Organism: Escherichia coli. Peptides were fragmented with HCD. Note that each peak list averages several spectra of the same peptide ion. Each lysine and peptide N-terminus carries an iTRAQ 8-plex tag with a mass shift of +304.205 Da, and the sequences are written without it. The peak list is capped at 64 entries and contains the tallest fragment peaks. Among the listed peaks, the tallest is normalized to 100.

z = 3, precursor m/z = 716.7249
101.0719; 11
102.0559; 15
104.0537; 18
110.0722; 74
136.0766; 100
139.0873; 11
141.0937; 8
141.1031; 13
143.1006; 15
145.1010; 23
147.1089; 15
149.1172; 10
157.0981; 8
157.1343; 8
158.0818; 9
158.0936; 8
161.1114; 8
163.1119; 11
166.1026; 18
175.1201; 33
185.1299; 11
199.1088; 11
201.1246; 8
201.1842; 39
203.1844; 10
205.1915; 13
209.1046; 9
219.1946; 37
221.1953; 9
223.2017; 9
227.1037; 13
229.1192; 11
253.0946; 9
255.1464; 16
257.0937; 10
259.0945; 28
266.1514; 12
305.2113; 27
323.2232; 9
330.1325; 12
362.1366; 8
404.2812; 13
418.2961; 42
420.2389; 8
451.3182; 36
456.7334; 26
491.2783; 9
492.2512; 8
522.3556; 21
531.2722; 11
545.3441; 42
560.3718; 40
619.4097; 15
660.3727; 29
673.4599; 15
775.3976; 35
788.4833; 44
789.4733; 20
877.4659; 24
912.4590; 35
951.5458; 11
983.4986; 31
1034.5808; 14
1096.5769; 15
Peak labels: 175.1201 (y1); 545.3441 (y5); 660.3727 (y6); 775.3976 (y7); 912.4590 (y8); 456.7334 (y8++); 983.4986 (y9); 492.2512 (y9++); 1096.5769 (y10); 418.2961 (b1); 560.3718 (b3); 673.4599 (b4); 788.4833 (b5); 951.5458 (b6); 158.0936 (y1-NH3); 1034.5808 (b7-H2O); 157.1343 (int. AI-CO); 185.1299 (int. AI); 201.1246 (int. IS); 209.1046 (int. AH); 229.1192 (int. ID); 253.0946 (int. HD); 110.0722 (Imm-H); 136.0766 (Imm-Y); 305.2113 (whole tag); 789.4733 (b5 13C)
Peptide: IAAIDYTLAHDDGISLR
Estimated probability: 99%
Lower-ranked matches: n/a
Mods: only the fixed ones
Elemental formula: C88[13C]7H154N25[15N]O30
Theoretical neutral mass: 2147.1529 Da
Bonds covered: 12 of 16
Source protein: Phosphoenolpyruvate synthase regulatory protein (ppsR, P0A8A4)
Protein's organism: Escherichia coli
Order taken from the database: G13-L16